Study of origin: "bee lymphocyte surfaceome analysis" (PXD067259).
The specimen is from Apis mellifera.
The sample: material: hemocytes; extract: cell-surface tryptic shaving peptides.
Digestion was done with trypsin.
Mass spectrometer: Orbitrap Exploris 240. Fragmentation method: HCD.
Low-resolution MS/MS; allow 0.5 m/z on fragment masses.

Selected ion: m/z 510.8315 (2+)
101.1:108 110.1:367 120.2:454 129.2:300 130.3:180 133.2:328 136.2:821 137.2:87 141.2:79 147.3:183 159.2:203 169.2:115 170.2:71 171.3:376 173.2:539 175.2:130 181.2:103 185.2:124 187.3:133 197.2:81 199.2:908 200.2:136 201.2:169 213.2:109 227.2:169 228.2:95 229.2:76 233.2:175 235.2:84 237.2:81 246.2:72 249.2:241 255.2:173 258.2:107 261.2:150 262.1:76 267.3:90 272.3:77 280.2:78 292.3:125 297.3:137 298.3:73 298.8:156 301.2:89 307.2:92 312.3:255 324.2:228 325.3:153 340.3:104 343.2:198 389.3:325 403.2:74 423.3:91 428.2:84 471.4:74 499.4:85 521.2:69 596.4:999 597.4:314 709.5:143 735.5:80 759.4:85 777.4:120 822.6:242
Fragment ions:
a2 171.3
y1 175.2
b2-H2O 181.2
b2 199.2
y2-NH3 255.2
y2 272.3
y6^2+ 298.8
b3 312.3
y4 428.2
y5 499.4
y6 596.4
y6 isotope 597.4
y7 709.5
y8 822.6
Best hit: VVIIPAGVPR
Confidence: high
Theoretical neutral mass: 1019.6492 Da
Mass error: -0.7 ppm
Explained intensity: 33%
Precursor neutral mass: 1019.648 Da
Residues whose order the peaks leave open: G7-V8